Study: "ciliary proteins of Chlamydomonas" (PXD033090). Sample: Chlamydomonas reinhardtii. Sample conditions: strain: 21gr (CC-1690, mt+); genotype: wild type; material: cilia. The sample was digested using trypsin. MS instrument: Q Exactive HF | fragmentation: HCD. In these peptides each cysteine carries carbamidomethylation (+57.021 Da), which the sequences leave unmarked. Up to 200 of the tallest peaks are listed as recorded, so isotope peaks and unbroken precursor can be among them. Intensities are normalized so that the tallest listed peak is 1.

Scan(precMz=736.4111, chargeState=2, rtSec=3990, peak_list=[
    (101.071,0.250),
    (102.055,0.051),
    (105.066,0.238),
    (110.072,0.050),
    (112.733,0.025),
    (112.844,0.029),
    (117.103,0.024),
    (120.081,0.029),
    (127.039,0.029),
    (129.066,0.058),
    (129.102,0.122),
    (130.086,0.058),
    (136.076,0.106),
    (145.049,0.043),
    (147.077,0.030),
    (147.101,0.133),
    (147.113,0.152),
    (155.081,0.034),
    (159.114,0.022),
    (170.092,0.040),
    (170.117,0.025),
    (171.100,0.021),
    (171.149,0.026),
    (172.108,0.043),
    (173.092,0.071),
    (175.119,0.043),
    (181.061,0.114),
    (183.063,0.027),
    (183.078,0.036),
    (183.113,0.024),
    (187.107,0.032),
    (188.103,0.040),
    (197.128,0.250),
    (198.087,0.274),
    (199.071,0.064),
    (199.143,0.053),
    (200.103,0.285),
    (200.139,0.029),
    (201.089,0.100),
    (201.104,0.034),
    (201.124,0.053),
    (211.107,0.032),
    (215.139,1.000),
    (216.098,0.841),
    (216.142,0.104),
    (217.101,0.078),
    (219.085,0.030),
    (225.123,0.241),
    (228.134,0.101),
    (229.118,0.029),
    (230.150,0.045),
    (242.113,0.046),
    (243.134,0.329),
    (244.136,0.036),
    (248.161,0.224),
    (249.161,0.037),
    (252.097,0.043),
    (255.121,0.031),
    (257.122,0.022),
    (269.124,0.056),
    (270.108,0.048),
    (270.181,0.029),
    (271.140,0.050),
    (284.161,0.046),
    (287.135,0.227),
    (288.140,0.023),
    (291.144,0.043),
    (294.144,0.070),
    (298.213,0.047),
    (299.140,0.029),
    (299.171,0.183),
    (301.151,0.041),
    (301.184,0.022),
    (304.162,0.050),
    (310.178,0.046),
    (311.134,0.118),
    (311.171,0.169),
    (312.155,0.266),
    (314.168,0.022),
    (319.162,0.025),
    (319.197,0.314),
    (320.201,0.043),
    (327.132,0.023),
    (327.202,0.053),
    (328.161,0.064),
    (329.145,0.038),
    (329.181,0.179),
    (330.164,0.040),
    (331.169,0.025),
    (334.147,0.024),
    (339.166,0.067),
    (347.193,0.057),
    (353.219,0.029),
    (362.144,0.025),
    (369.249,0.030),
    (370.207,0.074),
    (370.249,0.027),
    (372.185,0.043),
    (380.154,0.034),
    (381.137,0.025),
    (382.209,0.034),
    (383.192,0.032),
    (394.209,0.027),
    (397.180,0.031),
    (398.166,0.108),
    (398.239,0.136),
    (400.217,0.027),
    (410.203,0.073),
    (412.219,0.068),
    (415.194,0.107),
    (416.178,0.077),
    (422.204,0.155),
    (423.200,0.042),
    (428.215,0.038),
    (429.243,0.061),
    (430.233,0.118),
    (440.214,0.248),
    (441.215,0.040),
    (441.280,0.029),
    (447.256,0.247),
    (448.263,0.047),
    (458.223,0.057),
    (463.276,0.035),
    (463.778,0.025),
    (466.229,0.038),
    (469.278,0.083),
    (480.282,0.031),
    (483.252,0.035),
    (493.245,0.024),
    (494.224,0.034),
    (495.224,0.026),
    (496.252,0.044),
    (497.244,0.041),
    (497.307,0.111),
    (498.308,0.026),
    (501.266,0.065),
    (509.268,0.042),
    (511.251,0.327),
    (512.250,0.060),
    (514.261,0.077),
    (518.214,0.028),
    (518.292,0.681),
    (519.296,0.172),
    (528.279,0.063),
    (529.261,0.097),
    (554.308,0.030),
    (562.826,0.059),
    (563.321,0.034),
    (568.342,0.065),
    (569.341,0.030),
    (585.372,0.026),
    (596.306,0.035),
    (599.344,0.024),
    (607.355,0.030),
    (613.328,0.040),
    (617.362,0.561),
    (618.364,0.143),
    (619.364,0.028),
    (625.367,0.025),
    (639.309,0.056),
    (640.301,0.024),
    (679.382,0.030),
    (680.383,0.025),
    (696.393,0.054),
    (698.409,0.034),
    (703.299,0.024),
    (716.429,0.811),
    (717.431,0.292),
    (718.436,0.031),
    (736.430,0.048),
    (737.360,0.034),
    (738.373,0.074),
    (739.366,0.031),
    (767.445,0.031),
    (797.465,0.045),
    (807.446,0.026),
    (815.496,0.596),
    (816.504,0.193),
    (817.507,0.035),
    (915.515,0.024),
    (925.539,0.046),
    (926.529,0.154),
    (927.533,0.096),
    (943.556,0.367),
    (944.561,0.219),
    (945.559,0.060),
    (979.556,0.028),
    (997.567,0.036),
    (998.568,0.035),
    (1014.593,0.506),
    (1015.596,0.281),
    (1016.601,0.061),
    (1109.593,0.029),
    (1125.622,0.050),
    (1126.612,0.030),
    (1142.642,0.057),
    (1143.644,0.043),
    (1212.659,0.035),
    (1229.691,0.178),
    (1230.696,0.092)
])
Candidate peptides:
1. ELSQAQVVVAQATK, probability 99%
Modified residues: none
Formula: C63H110N18O22
Theoretical neutral mass: 1470.8042 Da
Precursor mass error: +2.3 ppm
Measured neutral mass: 1470.808 Da
Order not fixed by the main ion series: E1-L2
Matched peaks: 147.113 y1, 248.161 y2, 319.197 y3, 447.256 y4, 518.292 y5, 617.362 y6, 716.429 y7, 815.496 y8, 943.556 y9, 1014.593 y10, 1142.642 y11, 1229.691 y12, 243.134 b2, 330.164 b3, 458.223 b4, 529.261 b5, 129.102 y1-H2O, 130.086 y1-NH3, 230.150 y2-H2O, 301.184 y3-H2O, 429.243 y4-H2O, 430.233 y4-NH3, 501.266 y5-NH3, 599.344 y6-H2O, 925.539 y9-H2O, 926.529 y9-NH3, 463.276 y9-H2O 2+, 997.567 y10-NH3, 1125.622 y11-NH3, 562.826 y11-H2O 2+, 1212.659 y12-NH3, 225.123 b2-H2O, 312.155 b3-H2O, 440.214 b4-H2O, 511.251 b5-H2O, 639.309 b6-H2O, 738.373 b7-H2O, 739.366 b7-NH3, 102.055 a1, 215.139 a2, 155.081 internal AT-H2O, 171.149 internal VV-CO, 172.108 internal QA-CO, 173.092 internal AT, 183.113 internal LS-H2O, 188.103 internal SQ-CO, 198.087 internal SQ-H2O, 199.143 internal VV, 200.103 internal QA, 200.139 internal QV-CO, 201.124 internal LS, 216.098 internal SQ, 228.134 internal QV, 269.124 internal SQA-H2O, 270.181 internal VVA, 271.140 internal AQA, 287.135 internal SQA, 298.213 internal VVV, 299.171 internal AQV, 301.151 internal QAT, 311.171 internal LSQ-H2O, 327.202 internal QVV, 328.161 internal QAQ, 329.181 internal LSQ, 369.249 internal VVVA, 370.207 internal VAQA, 372.185 internal AQAT, 398.239 internal AQVV, 400.217 internal LSQA, 415.194 internal SQAQ, 101.071 Imm-Q, 201.104 internal QA isotope, 216.142 a2 isotope, 217.101 internal SQ isotope, 244.136 b2 isotope, 249.161 y2 isotope, 288.140 internal SQA isotope, 320.201 y3 isotope, 441.215 b4-H2O isotope, 448.263 y4 isotope, 463.778 y9-H2O 2+ isotope, 512.250 b5-H2O isotope, 519.296 y5 isotope, 618.364 y6 isotope, 619.364 y6 2nd isotope, 717.431 y7 isotope, 718.436 y7 2nd isotope, 816.504 y8 isotope, 817.507 y8 2nd isotope, 927.533 y9-NH3 isotope, 944.561 y9 isotope, 945.559 y9 2nd isotope, 998.568 y10-NH3 isotope, 1015.596 y10 isotope, 1016.601 y10 2nd isotope, 1143.644 y11 isotope, 1230.696 y12 isotope